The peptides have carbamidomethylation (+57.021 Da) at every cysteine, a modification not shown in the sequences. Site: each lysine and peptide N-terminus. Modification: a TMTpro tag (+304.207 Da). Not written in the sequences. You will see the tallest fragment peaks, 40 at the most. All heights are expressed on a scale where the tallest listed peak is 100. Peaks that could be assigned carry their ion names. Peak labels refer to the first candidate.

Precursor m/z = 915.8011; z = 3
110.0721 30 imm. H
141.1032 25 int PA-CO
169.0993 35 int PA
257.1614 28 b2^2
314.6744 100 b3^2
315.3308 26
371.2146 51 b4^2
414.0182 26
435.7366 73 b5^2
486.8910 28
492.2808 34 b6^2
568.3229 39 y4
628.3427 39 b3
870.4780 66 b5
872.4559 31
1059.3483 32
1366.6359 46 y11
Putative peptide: AHDLELPALDPDLENDDFFVR
Reliability: fairly confident, 90%
Alternatives: -
Modifications: only the fixed ones; Formula: C117[13C]7H186N28[15N]2O40; Share of listed intensity explained: 80%; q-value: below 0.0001; Species: Mus musculus

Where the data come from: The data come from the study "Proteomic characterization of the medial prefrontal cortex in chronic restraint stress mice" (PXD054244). The sample is from Mus musculus. Sample conditions: material: medial prefrontal cortex. The protease here was trypsin. These spectra were measured on Orbitrap Fusion Lumos.